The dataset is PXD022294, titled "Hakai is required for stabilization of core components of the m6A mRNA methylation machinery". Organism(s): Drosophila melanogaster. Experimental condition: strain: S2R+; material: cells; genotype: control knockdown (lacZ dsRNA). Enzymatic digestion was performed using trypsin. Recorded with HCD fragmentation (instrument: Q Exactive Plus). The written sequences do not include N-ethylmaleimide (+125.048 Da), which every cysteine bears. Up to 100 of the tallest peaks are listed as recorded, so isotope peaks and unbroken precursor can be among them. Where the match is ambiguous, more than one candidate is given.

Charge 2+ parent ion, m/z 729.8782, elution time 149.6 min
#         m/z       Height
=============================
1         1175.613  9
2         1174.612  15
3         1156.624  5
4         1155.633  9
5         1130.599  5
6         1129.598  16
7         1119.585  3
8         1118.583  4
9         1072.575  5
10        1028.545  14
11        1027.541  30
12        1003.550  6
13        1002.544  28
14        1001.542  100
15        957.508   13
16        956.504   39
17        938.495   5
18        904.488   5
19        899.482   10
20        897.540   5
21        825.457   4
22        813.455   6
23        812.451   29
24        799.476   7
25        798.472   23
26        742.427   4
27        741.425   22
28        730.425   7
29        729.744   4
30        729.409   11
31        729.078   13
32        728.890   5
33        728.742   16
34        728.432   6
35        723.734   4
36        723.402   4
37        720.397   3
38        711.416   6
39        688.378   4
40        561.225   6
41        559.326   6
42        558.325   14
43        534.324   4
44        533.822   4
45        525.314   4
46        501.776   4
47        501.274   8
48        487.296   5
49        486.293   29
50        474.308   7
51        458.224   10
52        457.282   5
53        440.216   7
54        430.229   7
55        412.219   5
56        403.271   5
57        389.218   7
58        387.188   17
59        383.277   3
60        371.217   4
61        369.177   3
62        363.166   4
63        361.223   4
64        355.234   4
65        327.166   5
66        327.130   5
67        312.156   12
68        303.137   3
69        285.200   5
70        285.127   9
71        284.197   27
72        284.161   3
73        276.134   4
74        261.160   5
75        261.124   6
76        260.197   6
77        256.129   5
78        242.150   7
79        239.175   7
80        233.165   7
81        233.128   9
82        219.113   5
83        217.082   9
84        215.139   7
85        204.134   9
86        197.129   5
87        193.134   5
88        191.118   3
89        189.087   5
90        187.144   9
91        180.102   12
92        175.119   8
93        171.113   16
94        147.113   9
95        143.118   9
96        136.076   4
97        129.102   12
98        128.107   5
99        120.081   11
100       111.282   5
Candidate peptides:
* DTLGAPYPLQIDR (prob. 0.90)
PTMs: none
Elemental formula: C65H103N17O21
Precursor error: -6.6 ppm
Matched intensity: 32%
Measured neutral mass: 1457.742 Da
Stretches of unproven order: D1-T2, P8-D12
Fragment ions:
immonium Y: 136.08
y(1): 175.12
a(2): 189.09
b(2): 217.08
LGA internal: 242.15
b(3)-H2O: 312.16
LQI internal: 355.23
b(4)-H2O: 369.18
y(6) 2+: 371.22
b(4): 387.19
a(5): 430.23
b(5)-H2O: 440.22
b(5): 458.22
y(8) 2+: 501.27
y(8) 2+ iso1: 501.78
y(6): 741.43
y(6) iso1: 742.43
y(7): 904.49
y(8): 1001.54
y(8) iso1: 1002.54
y(8) iso2: 1003.55
y(9): 1072.58
y(10): 1129.60
y(10) iso1: 1130.60
Further peaks fit a co-eluting peptide: GLLFAGSPTQPELK/2 at m/z 729.40, with y(1) 147.11, b(2) 171.11, y(2) 260.20, b(3) 284.20, y(4) 486.29, b(6) 559.33, y(7) 812.45, y(8) 899.48, y(9) 956.50, y(10) 1027.54, y(11) 1174.61